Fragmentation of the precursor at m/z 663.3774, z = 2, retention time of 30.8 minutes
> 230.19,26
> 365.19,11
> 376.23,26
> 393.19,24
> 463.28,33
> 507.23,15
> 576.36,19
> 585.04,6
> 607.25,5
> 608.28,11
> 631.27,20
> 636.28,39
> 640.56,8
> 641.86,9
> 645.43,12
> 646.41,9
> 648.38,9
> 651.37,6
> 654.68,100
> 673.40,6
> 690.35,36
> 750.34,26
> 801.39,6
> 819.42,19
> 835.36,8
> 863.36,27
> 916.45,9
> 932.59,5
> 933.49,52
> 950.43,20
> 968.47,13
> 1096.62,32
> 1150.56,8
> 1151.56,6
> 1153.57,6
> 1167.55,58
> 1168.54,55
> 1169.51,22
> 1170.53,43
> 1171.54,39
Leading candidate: [+229.1629]-YNENLSK[+229.1629]
Estimated confidence: high, 99%
Modified residues: a TMT 6/10/11-plex tag on the N-terminus and a TMT 6/10/11-plex tag on K7; Error: +0.7 ppm; Explained intensity: 56%; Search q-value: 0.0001; Protein match: Citron Rho-interacting kinase (CIT, O14578); Position in protein: 1715-1721; Organism: Homo sapiens; Observed mass: 1324.740 Da
Peak assignments: a_1 365.19, y_1 376.23, b_1 393.19, y_2 463.28, b_2 507.23, y_3 576.36, a_3 608.28, b_3 636.28, precursor-H2O(2+) 654.68, y_4-NH3 673.40, y_4 690.35, b_4 750.34, y_5-H2O 801.39, y_5 819.42, a_5 835.36, b_5 863.36, y_6-NH3 916.45, b_6-H2O 932.59, y_6 933.49, b_6 950.43

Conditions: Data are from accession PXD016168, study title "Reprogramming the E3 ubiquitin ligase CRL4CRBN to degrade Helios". Organism: Homo sapiens. The sample: run type: fraction series; strain: Jurkat; material: cells; health: T-cell acute lymphoblastic leukemia cell line; time: 4 hours; tmt channels: vehicle (DMSO) x3, ALV1 1 µM, ALV2 1 µM; fraction: 6. The proteins were cleaved with trypsin. Instrument: Orbitrap Fusion Lumos; fragmentation: CID. MS2 resolution: low (0.5 m/z tolerance).